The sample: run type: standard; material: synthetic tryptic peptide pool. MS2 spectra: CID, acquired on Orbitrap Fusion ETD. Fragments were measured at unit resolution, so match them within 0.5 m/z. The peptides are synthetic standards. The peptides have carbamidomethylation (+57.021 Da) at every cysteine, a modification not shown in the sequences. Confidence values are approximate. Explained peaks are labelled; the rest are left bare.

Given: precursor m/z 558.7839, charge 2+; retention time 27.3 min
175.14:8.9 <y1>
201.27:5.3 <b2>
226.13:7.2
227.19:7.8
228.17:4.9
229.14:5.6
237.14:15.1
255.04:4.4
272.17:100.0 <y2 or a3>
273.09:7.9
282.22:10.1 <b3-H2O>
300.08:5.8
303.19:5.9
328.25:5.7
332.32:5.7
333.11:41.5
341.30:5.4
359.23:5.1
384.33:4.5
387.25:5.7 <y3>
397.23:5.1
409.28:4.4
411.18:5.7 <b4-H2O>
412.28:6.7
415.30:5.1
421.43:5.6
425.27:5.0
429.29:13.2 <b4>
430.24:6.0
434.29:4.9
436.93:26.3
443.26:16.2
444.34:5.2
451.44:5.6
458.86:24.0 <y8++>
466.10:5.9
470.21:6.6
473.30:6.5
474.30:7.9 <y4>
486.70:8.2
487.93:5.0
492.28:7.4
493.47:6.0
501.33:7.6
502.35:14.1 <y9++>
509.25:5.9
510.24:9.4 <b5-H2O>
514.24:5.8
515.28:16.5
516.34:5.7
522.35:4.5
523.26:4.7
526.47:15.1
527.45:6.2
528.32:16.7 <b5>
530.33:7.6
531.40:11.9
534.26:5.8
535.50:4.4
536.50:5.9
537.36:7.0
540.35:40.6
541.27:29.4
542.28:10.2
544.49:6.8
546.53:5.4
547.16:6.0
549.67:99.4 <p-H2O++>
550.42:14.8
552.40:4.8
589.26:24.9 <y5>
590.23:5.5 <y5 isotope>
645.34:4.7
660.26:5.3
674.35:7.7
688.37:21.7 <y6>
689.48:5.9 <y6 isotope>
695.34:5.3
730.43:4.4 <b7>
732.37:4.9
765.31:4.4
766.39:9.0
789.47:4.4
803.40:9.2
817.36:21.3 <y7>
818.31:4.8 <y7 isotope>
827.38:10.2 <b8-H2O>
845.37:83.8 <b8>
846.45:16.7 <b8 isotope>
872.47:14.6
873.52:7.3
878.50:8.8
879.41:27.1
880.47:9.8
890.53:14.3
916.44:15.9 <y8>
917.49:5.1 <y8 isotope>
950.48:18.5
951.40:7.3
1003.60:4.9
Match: ISVEVDSDPR - confident
Mods: none | Elemental formula: C46H77N13O19 | Calculated monoisotopic mass: 1115.5459 Da | Intensity explained: 44% | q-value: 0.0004